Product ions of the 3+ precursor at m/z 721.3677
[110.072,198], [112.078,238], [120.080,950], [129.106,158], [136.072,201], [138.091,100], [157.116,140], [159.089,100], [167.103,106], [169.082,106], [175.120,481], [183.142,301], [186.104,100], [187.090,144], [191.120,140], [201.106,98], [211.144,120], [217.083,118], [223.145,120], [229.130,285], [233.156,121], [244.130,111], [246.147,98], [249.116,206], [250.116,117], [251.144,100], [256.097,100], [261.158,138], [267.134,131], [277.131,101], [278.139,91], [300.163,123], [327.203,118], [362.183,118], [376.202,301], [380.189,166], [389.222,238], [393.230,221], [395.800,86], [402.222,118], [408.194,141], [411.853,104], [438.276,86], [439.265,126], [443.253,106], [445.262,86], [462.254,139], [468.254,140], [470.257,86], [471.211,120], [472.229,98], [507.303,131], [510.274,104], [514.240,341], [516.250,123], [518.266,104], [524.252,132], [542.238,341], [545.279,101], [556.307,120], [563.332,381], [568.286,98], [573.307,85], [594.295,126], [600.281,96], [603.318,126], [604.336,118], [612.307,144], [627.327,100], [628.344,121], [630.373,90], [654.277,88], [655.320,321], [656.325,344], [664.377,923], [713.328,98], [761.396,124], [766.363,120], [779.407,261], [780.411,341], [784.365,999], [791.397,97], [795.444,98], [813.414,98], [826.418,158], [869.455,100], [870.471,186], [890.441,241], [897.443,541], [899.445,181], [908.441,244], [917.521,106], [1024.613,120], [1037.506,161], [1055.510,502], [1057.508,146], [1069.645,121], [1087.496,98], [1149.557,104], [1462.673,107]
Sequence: AGFEHIELPIFEDTGLFAR
Confidence: 99%
Calculated mass: 2161.0844 Da
Mass error: -1.4 ppm
Share of listed intensity explained: 50%
Bond coverage: 11 of 18
Source protein: Histidine--tRNA ligase (hisS, Q8NQ07)
Annotated peaks:
784.37 → b7
120.08 → immonium F
664.38 → y6
897.44 → b8
1055.51 → y9
175.12 → y1
563.33 → y5
514.24 → a5
542.24 → b5
655.32 → b6
376.20 → y3-NH3
229.13 → y2-NH3
779.41 → y7
908.44 → y8
890.44 → y8-H2O
389.22 → int. GLFA
393.23 → y3
110.07 → immonium H
870.47 → y15-H2O++
1037.51 → y9-H2O
261.16 → int. IF
761.40 → y7-H2O
211.14 → int. LP
766.36 → b7-H2O
217.08 → int. DT
545.28 → b10-H2O++
627.33 → a6
869.46 → a8
791.40 → b14-H2O++

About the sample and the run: Organism: Corynebacterium glutamicum ATCC 13032. Protease used: trypsin. The mass spectrometer was TripleTOF 6600.